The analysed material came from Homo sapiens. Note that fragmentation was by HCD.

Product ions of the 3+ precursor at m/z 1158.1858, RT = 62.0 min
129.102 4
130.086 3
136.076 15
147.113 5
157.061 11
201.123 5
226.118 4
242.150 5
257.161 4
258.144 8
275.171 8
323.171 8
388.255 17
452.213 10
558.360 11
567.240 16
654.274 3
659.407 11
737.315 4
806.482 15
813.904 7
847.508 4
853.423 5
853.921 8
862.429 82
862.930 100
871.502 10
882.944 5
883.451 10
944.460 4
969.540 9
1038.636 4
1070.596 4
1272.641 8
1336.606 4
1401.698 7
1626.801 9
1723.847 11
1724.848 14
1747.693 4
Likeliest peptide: [Carbamyl]-GEGSC[Carbamidomethyl]YTSLISDIC[Carbamidomethyl]YPPQEDSTYFTGILQK (confidence 90%)
PTMs: carbamylation on the N-terminus, carbamidomethylation on C5 and carbamidomethylation on C14; Elemental formula: C151H226N36O54S2; Calculated monoisotopic mass: 3471.5487 Da; Backbone bonds with an ion: 12 of 29; Protein match: Reticulon-1 (RTN1, Q16799); Position in protein: 100-129; Protein's organism: Homo sapiens
Labelled peaks:
129.102 4 y1-H2O+
130.086 3 y1-NH3+
136.076 15 immonium Y
147.113 5 y1+
157.061 11 unassigned
201.123 5 int. SL
226.118 4 int. PQ
242.150 5 int. LQ
257.161 4 y2-H2O+
258.144 8 y2-NH3+
275.171 8 y2+
323.171 8 int. PPQ
388.255 17 y3+
452.213 10 int. PPQE
558.360 11 y5+
567.240 16 int. PPQED
654.274 3 int. PPQEDS
659.407 11 y6+
737.315 4 unassigned
806.482 15 y7+
813.904 7 y14++
847.508 4 unassigned
853.423 5 y15-H2O++
853.921 8 y15-NH3++
862.429 82 y15++
862.930 100 y15++ iso1
871.502 10 unassigned
882.944 5 unassigned
883.451 10 unassigned
944.460 4 unassigned
969.540 9 y8+
1038.636 4 unassigned
1070.596 4 y9+
1272.641 8 y11+
1336.606 4 unassigned
1401.698 7 y12+
1626.801 9 y14+
1723.847 11 y15+
1724.848 14 y15+ iso1
1747.693 4 unassigned